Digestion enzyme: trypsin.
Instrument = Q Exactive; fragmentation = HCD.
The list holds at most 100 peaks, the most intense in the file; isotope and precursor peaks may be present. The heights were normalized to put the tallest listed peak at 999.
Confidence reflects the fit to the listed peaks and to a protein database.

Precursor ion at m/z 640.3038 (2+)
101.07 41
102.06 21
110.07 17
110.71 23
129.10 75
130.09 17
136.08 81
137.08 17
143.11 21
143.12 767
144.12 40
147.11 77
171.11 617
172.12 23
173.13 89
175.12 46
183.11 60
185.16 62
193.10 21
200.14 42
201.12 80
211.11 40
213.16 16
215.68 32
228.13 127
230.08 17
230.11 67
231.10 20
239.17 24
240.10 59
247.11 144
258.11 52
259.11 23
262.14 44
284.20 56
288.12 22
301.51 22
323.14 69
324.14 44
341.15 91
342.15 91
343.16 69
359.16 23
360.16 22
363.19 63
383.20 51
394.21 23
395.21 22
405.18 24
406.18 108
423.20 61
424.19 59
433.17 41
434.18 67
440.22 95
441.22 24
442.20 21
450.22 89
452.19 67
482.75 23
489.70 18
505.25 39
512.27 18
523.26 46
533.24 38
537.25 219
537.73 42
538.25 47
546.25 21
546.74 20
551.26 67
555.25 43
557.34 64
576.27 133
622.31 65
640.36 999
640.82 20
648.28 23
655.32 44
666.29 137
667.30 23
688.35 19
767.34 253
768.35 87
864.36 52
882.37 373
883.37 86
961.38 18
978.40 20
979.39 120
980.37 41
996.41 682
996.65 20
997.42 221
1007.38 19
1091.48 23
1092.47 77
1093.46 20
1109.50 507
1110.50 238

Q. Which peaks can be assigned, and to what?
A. 102.06 [immonium E]; 129.10 [y1-H2O]; 130.09 [y1-NH3]; 143.12 [a2]; 144.12 [a2 M+1]; 147.11 [y1]; 171.11 [b2]; 172.12 [b2 M+1]; 185.16 [int(VL-CO)]; 200.14 [int(LN-CO)]; 213.16 [int(VL)]; 228.13 [int(LN)]; 230.08 [int(ND)]; 231.10 [int(TE)]; 262.14 [y2]; 284.20 [b3]; 343.16 [int(LND)]; 363.19 [y3]; 433.17 [y8-NH3²⁺]; 450.22 [y4]; 489.70 [y9-H2O²⁺]; 537.25 [y5]; 546.25 [y10-H2O²⁺]; 546.74 [y10-NH3²⁺]; 555.25 [y10²⁺]; 648.28 [y6-H2O]; 666.29 [y6]; 767.34 [y7]; 768.35 [y7 M+1]; 864.36 [y8-H2O]; 882.37 [y8]; 883.37 [y8 M+1]; 978.40 [y9-H2O]; 979.39 [y9-NH3]; 996.41 [y9]; 997.42 [y9 M+1]; 1091.48 [y10-H2O]; 1092.47 [y10-NH3]; 1093.46 [y10-NH3 M+1]; 1109.50 [y10]; 1110.50 [y10 M+1]

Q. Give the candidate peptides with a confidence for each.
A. AVLNDTESSTDK
Estimated probability: 0.99

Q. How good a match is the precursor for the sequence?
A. The calculated m/z equals 640.3042; accordingly, the error equals -0.7 ppm.

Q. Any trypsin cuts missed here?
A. It has none.

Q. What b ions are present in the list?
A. b2 and b3.